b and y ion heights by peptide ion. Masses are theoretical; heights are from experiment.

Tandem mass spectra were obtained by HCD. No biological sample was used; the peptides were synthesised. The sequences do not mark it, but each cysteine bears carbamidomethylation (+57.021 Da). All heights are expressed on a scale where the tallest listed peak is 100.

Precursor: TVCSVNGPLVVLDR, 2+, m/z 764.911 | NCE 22
175.119 5 y1
201.123 11 b2
290.146 8 y2
361.154 20 b3
403.230 23 y3
448.186 8 b4
502.298 33 y4
547.254 15 b5
601.367 5 y5
661.297 16 b6
664.853 100 y12++
718.319 8 b7
811.504 21 y7
868.525 48 y8
928.456 3 b9
982.568 80 y9
1027.524 9 b10
1081.636 11 y10
1126.593 7 b11
1168.668 23 y11
1239.677 3 b12
1328.699 14 y12

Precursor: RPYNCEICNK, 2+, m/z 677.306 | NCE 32
147.113 23 y1
254.161 9 b2
261.156 44 y2
332.160 2 y5++
346.153 4 b5++
410.674 17 b6++
417.224 7 b3
421.186 46 y3
467.216 5 b7++
531.267 9 b4
534.270 16 y4
547.231 4 b8++
599.255 2 y9++
663.313 7 y5
691.298 10 b5
820.341 100 b6
823.344 2 y6
933.425 80 b7
937.387 2 y7
1093.455 43 b8
1100.450 1 y8
1197.503 7 y9
1207.498 27 b9

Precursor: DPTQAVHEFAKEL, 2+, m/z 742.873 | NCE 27
132.102 5 y1
213.087 8 b2
261.145 5 y2
314.135 14 b3
389.239 26 y3
437.227 2 y7++
439.704 2 b8++
442.193 10 b4
460.277 12 y4
513.230 26 b5
548.757 4 b10++
586.309 5 y10++
607.345 10 y5
612.299 19 b6
612.804 21 b11++
636.833 18 y11++
677.325 99 b12++
685.359 100 y12++
736.388 11 y6
749.358 10 b7
873.446 22 y7
878.400 13 b8
972.515 11 y8
1025.469 16 b9
1043.552 15 y9
1096.506 39 b10
1171.611 7 y10
1224.601 6 b11
1272.658 5 y11

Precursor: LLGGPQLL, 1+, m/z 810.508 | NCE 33
132.102 9 y1
227.175 14 b2
245.186 3 y2
284.197 4 b3
341.218 22 b4
373.245 7 y3
438.271 7 b5
470.297 93 y4
527.319 14 y5
566.330 100 b6
584.340 12 y6
679.414 29 b7
697.424 9 y7

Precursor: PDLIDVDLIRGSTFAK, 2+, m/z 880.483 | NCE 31
147.113 21 y1
213.087 81 b2
218.150 16 y2
326.171 100 b3
365.218 8 y3
439.255 11 b4
440.256 2 y8++
466.266 4 y4
554.282 32 b5
603.846 5 y11++
610.320 10 y6
653.350 3 b6
661.359 7 y12++
717.901 6 y13++
766.421 12 y7
768.377 9 b7
774.443 29 y14++
807.430 2 b15++
831.957 11 y15++
879.505 10 y8
992.589 21 y9
994.546 2 b9
1107.616 34 y10
1150.647 5 b10
1206.684 28 y11
1207.668 15 b11
1294.700 4 b12
1321.711 60 y12
1395.748 4 b13
1434.795 21 y13
1542.816 5 b14
1547.879 5 y14
1613.853 5 b15
1662.906 3 y15

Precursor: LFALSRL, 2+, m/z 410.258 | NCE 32
261.160 11 b2
288.203 1 y2
332.197 3 b3
375.235 12 y3
488.319 22 y4
559.356 100 y5
706.425 35 y6

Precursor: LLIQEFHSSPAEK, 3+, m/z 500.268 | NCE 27
147.113 4 y1
227.175 26 b2
276.155 1 y2
378.188 2 y7++
444.245 4 y4
451.722 3 y8++
516.243 5 y9++
531.277 2 y5
580.273 20 y10++
618.309 6 y6
636.815 100 y11++
693.357 23 y12++
755.368 4 y7
902.437 3 y8
1031.479 5 y9

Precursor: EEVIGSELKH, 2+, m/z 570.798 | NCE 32
156.077 40 y1
259.092 88 b2
284.172 19 y2
335.680 3 y6++
358.161 35 b3
392.222 17 y7++
397.256 10 y3
441.756 5 y8++
471.245 1 b4
506.277 2 y9++
526.298 4 y4
528.266 1 b5
613.330 12 y5
670.352 100 y6
744.341 2 b7
783.436 55 y7
882.504 22 y8

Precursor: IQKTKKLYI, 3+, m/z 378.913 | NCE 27
132.102 30 y1
242.150 11 b2
295.165 25 y2
364.245 5 b6++
383.247 2 y6++
420.787 6 b7++
447.295 20 y7++
502.319 100 b8++
511.324 52 y8++
536.344 9 y4
664.439 6 y5
727.482 5 b6
765.487 17 y6

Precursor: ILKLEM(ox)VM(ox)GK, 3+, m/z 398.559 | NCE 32
147.113 37 y1
204.134 46 y2
227.175 12 b2
351.170 53 y3
355.270 30 b3
450.238 30 y4
484.251 100 y8++
540.793 49 y9++
597.273 26 y5
597.397 2 b5
726.316 51 y6
744.432 2 b6
839.400 100 y7
967.495 5 y8

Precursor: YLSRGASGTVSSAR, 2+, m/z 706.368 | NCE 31
175.119 86 y1
246.156 7 y2
277.155 15 b2
420.220 16 y4
447.227 8 b9++
520.288 35 b4
568.294 9 y12++
764.390 37 y8
835.427 11 y9
892.448 100 y10
893.448 54 b9
992.516 48 b10
1079.548 33 b11
1237.617 38 b13

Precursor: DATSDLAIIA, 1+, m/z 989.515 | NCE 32
187.071 8 b2
288.119 17 b3
375.151 20 b4
490.178 28 b5
603.262 44 b6
674.299 100 b7
787.383 23 b8